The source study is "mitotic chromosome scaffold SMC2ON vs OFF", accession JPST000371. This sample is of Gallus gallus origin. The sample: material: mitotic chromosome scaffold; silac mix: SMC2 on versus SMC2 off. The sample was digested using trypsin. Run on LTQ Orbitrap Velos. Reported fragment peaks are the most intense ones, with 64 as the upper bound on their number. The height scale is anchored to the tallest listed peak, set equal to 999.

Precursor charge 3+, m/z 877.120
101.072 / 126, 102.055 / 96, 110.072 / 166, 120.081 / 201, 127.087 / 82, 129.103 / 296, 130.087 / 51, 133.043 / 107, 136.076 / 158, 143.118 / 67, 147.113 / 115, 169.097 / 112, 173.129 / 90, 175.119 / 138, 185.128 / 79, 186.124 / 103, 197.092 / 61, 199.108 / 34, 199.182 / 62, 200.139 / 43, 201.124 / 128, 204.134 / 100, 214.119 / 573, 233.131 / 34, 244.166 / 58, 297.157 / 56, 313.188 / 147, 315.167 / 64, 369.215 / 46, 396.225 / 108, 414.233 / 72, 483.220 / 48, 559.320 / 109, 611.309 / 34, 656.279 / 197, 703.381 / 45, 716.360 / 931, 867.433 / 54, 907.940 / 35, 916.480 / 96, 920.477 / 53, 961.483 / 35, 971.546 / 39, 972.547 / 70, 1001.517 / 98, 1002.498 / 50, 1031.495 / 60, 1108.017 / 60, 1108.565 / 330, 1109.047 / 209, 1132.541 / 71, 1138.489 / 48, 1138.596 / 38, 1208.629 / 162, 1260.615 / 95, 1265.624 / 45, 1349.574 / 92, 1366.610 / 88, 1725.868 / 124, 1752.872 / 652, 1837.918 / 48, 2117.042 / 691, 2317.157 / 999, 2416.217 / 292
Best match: VNVTVDYIR[Label:13C(6)15N(4)]PASTATDTVPAFSER[Label:13C(6)15N(4)] (almost certain, 99%)
Formula: C102[13C]12H181N23[15N]8O39
From protein: Staphylococcal nuclease domain-containing protein 1 (Q90XD9)
Residues: 219-242
Precursor neutral mass: 2628.338 Da
Residues the ladder does not order: Y7-I8, R9-A14, T17-V18, P19-E23
Ions assigned: 102.055 imm E; 120.081 imm F; 136.076 imm Y; 169.097 PA internal; 173.129 VT-CO internal; 185.128 y1; 186.124 a2; 197.092 b2-NH3; 201.124 VT internal; 214.119 b2; 297.157 NVT-H2O internal; 313.188 b3; 315.167 NVT internal; 369.215 TVPA internal; 396.225 b4-H2O; 414.233 b4; 611.309 b6-NH3; 716.360 y6; 916.480 y8; 1001.517 y18 2+; 1031.495 y9; 1108.565 y20 2+; 1132.541 y10; 1208.629 y22 2+; 1265.624 y23 2+; 1725.868 y16; 2117.042 y19; 2317.157 y21; 2416.217 y22